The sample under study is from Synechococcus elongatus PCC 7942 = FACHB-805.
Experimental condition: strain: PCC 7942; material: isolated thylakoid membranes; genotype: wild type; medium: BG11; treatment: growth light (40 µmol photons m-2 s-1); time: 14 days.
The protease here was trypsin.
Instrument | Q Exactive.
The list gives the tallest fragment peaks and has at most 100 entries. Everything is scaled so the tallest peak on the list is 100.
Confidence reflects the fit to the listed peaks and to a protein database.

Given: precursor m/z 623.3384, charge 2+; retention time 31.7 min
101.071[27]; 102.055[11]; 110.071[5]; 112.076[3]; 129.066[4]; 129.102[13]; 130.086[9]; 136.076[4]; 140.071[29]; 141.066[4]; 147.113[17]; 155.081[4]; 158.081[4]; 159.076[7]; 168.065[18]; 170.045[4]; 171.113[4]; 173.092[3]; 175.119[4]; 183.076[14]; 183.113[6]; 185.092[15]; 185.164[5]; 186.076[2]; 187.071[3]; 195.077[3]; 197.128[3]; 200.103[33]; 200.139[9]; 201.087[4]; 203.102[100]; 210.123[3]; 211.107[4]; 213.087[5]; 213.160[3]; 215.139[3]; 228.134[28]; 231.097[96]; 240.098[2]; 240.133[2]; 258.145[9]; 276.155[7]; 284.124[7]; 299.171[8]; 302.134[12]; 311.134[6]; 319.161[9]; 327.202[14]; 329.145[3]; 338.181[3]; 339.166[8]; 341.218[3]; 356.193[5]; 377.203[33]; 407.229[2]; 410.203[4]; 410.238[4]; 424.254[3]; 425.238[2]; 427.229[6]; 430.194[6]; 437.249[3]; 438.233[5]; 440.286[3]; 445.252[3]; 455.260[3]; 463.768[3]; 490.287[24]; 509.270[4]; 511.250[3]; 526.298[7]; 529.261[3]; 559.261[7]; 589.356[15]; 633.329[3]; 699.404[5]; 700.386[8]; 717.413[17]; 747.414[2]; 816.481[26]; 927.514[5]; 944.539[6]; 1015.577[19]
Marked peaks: 147.113 y1+ +K; 276.155 y2+ +E; 377.203 y3+ +T; 490.287 y4+ +I; 589.356 y5+ +V; 717.413 y6+ +Q; 816.481 y7+ +V; 944.539 y8+ +Q; 1015.577 y9+ +A; 231.097 b2+ +TE; 302.134 b3+ +A; 430.194 b4+ +Q; 529.261 b5+ +V; 129.102 y1-H2O+; 130.086 y1-NH3+; 258.145 y2-H2O+; 699.404 y6-H2O+; 700.386 y6-NH3+; 927.514 y8-NH3+; 463.768 y8-H2O++; 213.087 b2-H2O+; 284.124 b3-H2O+; 511.250 b5-H2O+; 203.102 a2+; 173.092 EA-CO internal; 183.076 EA-H2O internal; 185.164 VI-CO internal; 197.128 IT-H2O internal; 200.103 AQ internal; 200.139 QV-CO internal; 201.087 EA internal; 213.160 VI internal; 215.139 IT internal; 228.134 QV internal; 299.171 AQV internal; 311.134 EAQ-H2O internal; 327.202 VQV internal; 329.145 EAQ internal; 341.218 QVI internal; 356.193 QVQ internal; 427.229 AQVQ internal; 440.286 VQVI internal; 455.260 QVQV internal; 101.071 imm Q; 102.055 imm E
Shortlist:
1. TEAQVQVITEK: 0.99
Formula: C53H92N14O20; Monoisotopic mass: 1244.6612 Da; Precursor mass error: +0.8 ppm; Matched intensity: 76%; Bonds covered: 9 of 10; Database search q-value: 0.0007; Protein's organism: Synechococcus elongatus; Residues the ladder does not order: T1-E2